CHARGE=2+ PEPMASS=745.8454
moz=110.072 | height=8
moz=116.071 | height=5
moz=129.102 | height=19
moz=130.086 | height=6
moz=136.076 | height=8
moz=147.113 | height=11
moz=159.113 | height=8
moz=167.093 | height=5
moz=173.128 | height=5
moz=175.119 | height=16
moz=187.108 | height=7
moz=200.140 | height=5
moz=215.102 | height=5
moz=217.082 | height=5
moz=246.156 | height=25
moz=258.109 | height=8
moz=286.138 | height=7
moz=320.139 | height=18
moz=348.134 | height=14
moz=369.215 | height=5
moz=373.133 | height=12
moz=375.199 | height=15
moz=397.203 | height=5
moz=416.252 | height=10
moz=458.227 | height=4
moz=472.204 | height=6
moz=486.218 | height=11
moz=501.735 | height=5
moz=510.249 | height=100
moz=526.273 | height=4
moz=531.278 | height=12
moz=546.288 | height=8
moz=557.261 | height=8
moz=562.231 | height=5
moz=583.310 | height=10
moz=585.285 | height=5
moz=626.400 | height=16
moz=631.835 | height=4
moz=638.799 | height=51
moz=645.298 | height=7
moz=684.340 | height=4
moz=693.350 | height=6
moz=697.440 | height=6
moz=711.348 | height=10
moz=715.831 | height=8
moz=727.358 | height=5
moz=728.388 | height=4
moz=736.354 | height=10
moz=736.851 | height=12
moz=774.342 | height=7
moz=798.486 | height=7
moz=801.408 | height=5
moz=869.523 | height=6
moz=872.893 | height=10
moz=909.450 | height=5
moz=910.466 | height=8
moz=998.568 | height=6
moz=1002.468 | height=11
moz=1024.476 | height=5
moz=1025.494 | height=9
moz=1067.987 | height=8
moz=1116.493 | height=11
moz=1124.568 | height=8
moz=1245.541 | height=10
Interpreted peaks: 175.119 [y1] | 246.156 [y2] | 375.199 [y3] | 397.203 [y6²⁺] | 510.249 [y8²⁺] | 638.799 [y11²⁺] | 215.102 [b2] | 286.138 [b3] | 472.204 [b5] | 1116.493 [b10] | 1245.541 [b11] | 1002.468 [y8-NH3] | 501.735 [y8-NH3²⁺] | 187.108 [a2] | 258.109 [internal DAA] | 373.133 [internal DAAD] | 645.298 [internal PERFD] | 774.342 [internal PERFDE]
Ranking:
* VDAADPERFDEAR | 99%
Modified residues: none | Elemental formula: C62H95N19O24 | Monoisotopic mass: 1489.6797 Da | Error: -2.3 ppm | Explained intensity: 46% | Bond coverage: 7 of 12 | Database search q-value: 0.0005 | Source protein: Small COPII coat GTPase SAR1 (SAR1, P20606) | Protein positions: 98-110 | Species: Saccharomyces cerevisiae | Observed mass: 1489.676 Da | Specificity: one end was not made by the enzyme | Order not shown by the fragments: V1-D2, A4-D5, P6-E7, R8-D10

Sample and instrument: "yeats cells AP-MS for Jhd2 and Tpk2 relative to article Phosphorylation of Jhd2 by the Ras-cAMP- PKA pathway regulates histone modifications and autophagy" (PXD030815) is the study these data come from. Material from Saccharomyces cerevisiae was analysed. enzyme=trypsin. Fragmentation was carried out by HCD, with Q Exactive HF as the instrument.